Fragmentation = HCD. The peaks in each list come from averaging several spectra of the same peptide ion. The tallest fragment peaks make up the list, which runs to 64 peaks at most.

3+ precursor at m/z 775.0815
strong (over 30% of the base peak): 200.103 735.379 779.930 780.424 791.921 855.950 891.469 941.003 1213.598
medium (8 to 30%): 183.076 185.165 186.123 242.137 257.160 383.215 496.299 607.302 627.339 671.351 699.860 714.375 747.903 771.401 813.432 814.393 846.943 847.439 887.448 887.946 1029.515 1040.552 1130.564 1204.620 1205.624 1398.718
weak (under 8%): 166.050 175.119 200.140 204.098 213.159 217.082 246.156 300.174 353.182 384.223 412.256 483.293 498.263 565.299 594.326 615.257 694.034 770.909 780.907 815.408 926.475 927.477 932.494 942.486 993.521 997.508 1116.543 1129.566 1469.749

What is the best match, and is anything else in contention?
SRAQVAQIAGKPSSEVSMIHAR (99%)

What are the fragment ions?
y1 175.119; y2 246.156; y3 383.215; y4 496.299; y5 627.339; y6 714.375; y7 813.432; y8 942.486; y9 1029.515; y10 1116.543; y11 1213.598; y11++ 607.302; y12++ 671.351; y13 1398.718; y13++ 699.860; y14 1469.749; y14++ 735.379; y15++ 791.921; y16++ 855.950; y17++ 891.469; y18++ 941.003; y20++ 1040.552; y20+++ 694.034; y16-H2O++ 846.943; y16-NH3++ 847.439; y18-NH3++ 932.494; internal-GK 186.123; internal-AQ 200.103; internal-SE 217.082; internal-AGK 257.160; internal-AQIA 384.223; internal-VAQI 412.256